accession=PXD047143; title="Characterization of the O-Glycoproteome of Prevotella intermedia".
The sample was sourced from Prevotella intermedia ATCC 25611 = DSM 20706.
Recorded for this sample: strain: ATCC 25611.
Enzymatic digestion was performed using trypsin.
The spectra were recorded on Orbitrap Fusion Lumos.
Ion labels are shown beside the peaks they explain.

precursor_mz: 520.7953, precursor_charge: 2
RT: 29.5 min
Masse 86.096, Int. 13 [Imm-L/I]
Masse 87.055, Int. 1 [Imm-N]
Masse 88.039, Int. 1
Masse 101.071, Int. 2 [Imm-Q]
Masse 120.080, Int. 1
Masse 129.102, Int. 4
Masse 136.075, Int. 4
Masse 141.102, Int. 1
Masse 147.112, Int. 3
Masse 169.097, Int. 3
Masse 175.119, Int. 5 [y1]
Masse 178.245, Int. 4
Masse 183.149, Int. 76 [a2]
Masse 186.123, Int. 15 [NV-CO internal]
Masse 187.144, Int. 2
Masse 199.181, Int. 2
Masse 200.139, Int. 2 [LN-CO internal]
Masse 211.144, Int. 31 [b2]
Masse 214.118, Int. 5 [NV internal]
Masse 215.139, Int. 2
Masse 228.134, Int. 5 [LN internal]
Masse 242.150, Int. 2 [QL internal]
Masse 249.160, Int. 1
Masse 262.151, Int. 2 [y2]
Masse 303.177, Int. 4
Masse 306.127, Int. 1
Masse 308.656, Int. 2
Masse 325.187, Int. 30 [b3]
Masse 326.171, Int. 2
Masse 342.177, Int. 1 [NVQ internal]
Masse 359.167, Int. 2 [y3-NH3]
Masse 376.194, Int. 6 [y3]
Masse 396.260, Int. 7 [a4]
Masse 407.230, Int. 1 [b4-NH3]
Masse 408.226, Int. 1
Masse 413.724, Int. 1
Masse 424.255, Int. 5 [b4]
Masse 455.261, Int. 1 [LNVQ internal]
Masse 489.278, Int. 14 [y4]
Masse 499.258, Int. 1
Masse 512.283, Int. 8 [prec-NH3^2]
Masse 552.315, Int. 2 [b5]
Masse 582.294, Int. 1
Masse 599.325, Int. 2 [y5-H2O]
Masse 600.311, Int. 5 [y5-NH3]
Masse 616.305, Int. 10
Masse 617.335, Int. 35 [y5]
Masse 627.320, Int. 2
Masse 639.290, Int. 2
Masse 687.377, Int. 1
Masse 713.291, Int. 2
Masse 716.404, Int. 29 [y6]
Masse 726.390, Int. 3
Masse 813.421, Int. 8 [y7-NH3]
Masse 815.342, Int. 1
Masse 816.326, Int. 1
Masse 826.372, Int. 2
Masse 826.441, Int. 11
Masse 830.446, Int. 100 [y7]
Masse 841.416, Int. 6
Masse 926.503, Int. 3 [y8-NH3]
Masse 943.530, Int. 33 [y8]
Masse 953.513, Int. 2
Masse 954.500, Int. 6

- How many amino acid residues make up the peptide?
  9 residues.

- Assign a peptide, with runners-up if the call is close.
  - PLNVQLNSR	99%

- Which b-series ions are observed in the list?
  b2, b3, b4 and b5.

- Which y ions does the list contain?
  y1, y2, y3, y4, y5, y6, y7 and y8.

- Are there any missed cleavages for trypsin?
  Missed sites: 0.

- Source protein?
  TonB-dependent receptor HmuR (PIOMA14_II_0401, A0A0T7APA7), residues 272 to 280 (not unique: other genes encoding it, 12).